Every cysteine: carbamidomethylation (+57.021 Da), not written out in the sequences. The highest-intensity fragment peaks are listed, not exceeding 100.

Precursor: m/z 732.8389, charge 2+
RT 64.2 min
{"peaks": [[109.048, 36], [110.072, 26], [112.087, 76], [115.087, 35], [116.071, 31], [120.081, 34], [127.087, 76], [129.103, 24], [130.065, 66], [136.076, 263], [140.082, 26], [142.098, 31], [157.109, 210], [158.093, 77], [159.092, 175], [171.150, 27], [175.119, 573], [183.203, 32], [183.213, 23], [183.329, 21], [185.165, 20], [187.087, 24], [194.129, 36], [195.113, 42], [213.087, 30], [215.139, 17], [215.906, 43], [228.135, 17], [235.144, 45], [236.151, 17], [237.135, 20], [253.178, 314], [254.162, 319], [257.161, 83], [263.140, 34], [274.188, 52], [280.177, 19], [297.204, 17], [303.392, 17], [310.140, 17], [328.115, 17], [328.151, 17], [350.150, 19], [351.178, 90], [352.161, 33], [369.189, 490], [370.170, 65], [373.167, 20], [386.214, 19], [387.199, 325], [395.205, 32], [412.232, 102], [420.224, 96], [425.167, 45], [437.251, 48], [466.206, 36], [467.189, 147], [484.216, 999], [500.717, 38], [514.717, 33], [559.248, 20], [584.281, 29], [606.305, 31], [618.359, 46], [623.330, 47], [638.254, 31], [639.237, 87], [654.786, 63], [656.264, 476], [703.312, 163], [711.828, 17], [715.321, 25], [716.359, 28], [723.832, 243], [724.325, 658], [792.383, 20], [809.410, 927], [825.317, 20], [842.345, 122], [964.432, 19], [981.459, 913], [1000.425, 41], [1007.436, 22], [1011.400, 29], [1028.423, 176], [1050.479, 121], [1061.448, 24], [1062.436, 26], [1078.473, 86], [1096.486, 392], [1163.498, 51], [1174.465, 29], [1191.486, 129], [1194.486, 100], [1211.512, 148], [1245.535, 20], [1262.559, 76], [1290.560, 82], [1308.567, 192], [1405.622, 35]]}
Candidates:
  RPDDGDWWYVR: 99%
PTMs: none
Monoisotopic mass: 1463.6582 Da
Precursor mass error: +3.4 ppm
Intensity explained: 80%
Cleavages seen: 9 of 10
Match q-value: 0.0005
From protein: Small ribosomal subunit protein eS19 (rps19e, A0A2L1CAD7)
Residues: 43-53
Organism: Methanococcus maripaludis
Order taken from the database: G5-D6
Assigned peaks: y1 = 175.119 | y2 = 274.188 | y3 = 437.251 | y4 = 623.330 | y5 = 809.410 | y7 = 981.459 | y8 = 1096.486 | y9 = 1211.512 | y10 = 1308.567 | y10^2 = 654.786 | b2 = 254.162 | b3 = 369.189 | b4 = 484.216 | b6 = 656.264 | b7 = 842.345 | b8 = 1028.423 | b8^2 = 514.717 | b9 = 1191.486 | b10 = 1290.560 | y1-H2O = 157.109 | y1-NH3 = 158.093 | y2-NH3 = 257.161 | y3-NH3 = 420.224 | y4-NH3 = 606.305 | y5-NH3 = 792.383 | y7-NH3 = 964.432 | y8-H2O = 1078.473 | y9-NH3 = 1194.486 | b2-H2O = 236.151 | b2-NH3 = 237.135 | b3-H2O = 351.178 | b3-NH3 = 352.161 | b4-H2O = 466.206 | b4-NH3 = 467.189 | b6-H2O = 638.254 | b6-NH3 = 639.237 | b7-NH3 = 825.317 | b8-NH3 = 1011.400 | b9-NH3 = 1174.465 | a8 = 1000.425 | a9 = 1163.498 | a10 = 1262.559 | parent-H2O^2 = 723.832 | parent-NH3^2 = 724.325 | internal-PD = 213.087 | internal-YV-CO = 235.144 | internal-YV = 263.140 | internal-PDD = 328.115 | internal-WY = 350.150 | internal-WW = 373.167 | immonium R-NH3 = 112.087 | immonium Y = 136.076 | immonium W = 159.092

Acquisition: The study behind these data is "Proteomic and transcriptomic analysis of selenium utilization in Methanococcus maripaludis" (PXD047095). The origin of the sample is Methanococcus maripaludis. Recorded for this sample: strain: JJ (DSM 2067); genome: CP026606; material: cells; medium: McSe medium. For digestion, trypsin was used. Note that the data were acquired on Q Exactive with HCD fragmentation.